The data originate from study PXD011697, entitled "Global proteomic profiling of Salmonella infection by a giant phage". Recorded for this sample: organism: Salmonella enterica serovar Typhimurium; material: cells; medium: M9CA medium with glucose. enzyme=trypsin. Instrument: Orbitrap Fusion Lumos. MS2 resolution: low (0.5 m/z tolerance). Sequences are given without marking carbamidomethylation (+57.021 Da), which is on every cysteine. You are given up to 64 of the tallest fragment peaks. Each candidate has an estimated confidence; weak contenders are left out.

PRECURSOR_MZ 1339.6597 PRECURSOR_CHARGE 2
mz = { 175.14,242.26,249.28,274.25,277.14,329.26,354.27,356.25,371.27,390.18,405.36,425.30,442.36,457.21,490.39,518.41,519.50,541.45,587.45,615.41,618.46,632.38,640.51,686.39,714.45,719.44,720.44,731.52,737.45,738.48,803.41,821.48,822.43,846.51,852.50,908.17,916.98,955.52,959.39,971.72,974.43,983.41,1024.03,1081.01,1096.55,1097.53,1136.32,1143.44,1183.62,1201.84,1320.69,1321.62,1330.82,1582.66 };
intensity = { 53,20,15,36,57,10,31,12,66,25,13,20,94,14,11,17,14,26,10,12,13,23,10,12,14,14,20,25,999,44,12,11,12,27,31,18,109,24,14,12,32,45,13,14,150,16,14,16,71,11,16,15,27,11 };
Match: IYIQNVDHCNTHSPFDPVVAPVR, confident, 99%
PTMs: only the fixed ones
Chemical formula: C119H180N34O35S
Calculated mass: 2677.3071 Da
Precursor error: -0.8 ppm
Matched intensity: 83%
Bond coverage: 15 of 22
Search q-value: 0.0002
Observed mass: 2677.305 Da
Order not fixed by the main ion series: I1-Y2, Q4-N5, C9-H12, P14-F15, P17-V18
Peak assignments:
175.14: y1
274.25: y2
277.14: b2
354.27: y3-NH3
371.27: y3
390.18: b3
442.36: y4
541.45: y5
632.38: b5
714.45: b6-NH3
720.44: y7-NH3
731.52: b6
737.45: y7
738.48: y7 iso1
846.51: b7
852.50: y8
916.98: y16^2
955.52: a8
974.43: y17^2
983.41: b8
1096.55: y10
1097.53: y10 iso1
1183.62: y11
1330.82: parent-H2O^2